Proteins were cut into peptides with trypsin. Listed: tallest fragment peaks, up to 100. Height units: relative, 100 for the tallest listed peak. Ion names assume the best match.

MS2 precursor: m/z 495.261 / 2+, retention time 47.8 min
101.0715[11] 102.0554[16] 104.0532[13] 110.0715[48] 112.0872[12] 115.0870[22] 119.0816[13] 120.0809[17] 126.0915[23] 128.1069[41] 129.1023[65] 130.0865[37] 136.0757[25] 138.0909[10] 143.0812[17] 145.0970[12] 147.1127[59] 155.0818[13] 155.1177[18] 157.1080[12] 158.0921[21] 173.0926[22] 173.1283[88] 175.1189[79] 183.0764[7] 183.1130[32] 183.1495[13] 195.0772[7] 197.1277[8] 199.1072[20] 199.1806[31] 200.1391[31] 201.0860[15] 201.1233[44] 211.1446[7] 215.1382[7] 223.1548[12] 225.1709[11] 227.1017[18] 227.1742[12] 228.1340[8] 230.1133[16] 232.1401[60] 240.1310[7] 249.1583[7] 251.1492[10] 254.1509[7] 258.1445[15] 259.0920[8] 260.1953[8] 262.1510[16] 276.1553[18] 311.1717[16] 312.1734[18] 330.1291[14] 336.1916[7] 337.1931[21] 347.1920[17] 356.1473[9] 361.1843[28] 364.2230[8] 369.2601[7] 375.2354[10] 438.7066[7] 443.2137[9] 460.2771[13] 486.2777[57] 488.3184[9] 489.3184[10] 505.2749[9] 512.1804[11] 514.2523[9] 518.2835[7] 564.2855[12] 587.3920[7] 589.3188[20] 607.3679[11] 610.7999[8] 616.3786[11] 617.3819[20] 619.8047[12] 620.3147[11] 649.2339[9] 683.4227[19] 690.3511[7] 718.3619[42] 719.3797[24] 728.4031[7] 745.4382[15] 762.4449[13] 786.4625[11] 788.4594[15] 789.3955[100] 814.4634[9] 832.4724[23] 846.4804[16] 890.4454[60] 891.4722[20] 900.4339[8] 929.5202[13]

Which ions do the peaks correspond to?
y7 789.3955, a2 173.1283, y1-H2O 129.1023, y8 890.4454, y1 147.1127, b2 201.1233, y6 718.3619, y1-NH3 130.0865, b2-H2O 183.1130, y5 589.3188, y2 276.1553, y3 347.1920, immonium E 102.0554, y2-H2O 258.1445, int(AEE) 330.1291, y4 460.2771, int(AEEL) 443.2137, b3-H2O 254.1509

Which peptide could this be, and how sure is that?
VTAEELAEK
Est. probability: 0.98
Alternatives: none found

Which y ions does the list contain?
y1, y2, y3, y4, y5, y6, y7 and y8.

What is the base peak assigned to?
m/z 789.3955 is labelled y7, which refers to the last 7 residues (AEELAEK), charge 1+.